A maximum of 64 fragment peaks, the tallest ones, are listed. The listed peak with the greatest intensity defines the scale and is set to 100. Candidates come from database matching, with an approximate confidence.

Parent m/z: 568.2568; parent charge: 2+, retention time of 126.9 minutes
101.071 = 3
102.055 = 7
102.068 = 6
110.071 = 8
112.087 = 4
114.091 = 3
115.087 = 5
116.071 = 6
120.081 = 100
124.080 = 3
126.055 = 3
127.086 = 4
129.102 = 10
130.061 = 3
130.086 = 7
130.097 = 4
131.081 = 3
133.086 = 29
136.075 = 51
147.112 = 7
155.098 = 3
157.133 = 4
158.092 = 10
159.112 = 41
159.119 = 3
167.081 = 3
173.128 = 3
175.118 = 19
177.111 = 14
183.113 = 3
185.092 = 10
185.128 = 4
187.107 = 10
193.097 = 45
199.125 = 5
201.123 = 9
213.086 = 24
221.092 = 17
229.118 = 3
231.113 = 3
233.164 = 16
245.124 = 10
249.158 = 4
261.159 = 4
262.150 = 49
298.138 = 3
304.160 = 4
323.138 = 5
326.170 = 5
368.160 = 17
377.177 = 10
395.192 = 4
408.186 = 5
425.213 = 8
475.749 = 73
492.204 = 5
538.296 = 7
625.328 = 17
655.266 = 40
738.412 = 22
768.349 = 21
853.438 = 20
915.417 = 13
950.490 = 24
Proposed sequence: GYFIYDDSR
Confidence: high
Alternatives: none
Formula: C52H70N12O17; Mass error: +0.8 ppm; Explained intensity: 49%; Protein match: Trifunctional enzyme subunit alpha, mitochondrial (Bm2467, A0A0H5S3R4); Species: Brugia malayi
Annotation:
  112.087 imm. R-NH3
  120.081 imm. F
  136.075 imm. Y
  158.092 y1-NH3
  175.118 y1
  193.097 a2
  221.092 b2
  233.164 int FI-CO
  245.124 y2-NH3
  261.159 int FI
  262.150 y2
  368.160 b3
  377.177 y3
  492.204 y4
  655.266 y5
  768.349 y6
  915.417 y7

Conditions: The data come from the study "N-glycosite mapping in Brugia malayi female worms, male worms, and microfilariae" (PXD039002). Material from Brugia malayi was analysed. Sample details: material: whole worms; time: adult male; treatment: PNGase F deglycosylation in 18O water; extract: total tryptic peptides (no enrichment). Enzyme: trypsin. The instrument used was Q Exactive.